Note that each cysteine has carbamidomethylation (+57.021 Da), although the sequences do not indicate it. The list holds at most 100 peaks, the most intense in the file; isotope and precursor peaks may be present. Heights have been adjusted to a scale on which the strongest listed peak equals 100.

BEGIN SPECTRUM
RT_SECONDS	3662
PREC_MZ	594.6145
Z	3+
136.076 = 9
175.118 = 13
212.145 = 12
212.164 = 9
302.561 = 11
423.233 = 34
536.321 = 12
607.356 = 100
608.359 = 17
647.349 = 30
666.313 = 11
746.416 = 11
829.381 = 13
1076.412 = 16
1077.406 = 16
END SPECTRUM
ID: MASEHEYGNGVAIFTR
Conf.: 0.90
Mass error: +0.8 ppm
Share of listed intensity explained: 73%
Cleavages seen: 5 of 15
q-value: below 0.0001
Matched peaks:
- 136.076: immonium Y
- 175.118: y(1)
- 423.233: y(3)
- 536.321: y(4)
- 607.356: y(5)
- 608.359: y(5) iso1
- 746.416: y(7)-NH3
- 1076.412: b(10)
- 1077.406: b(10) iso1

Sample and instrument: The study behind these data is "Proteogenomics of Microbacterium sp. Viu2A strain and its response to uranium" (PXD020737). Sample from Microbacterium sp. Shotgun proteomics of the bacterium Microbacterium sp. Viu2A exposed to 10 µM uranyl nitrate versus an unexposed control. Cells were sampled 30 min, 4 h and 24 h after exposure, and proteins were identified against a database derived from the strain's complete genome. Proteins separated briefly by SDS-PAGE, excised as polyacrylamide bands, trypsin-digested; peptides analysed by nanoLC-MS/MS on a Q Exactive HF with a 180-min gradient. Digest: trypsin. Acquisition was done on Q Exactive HF.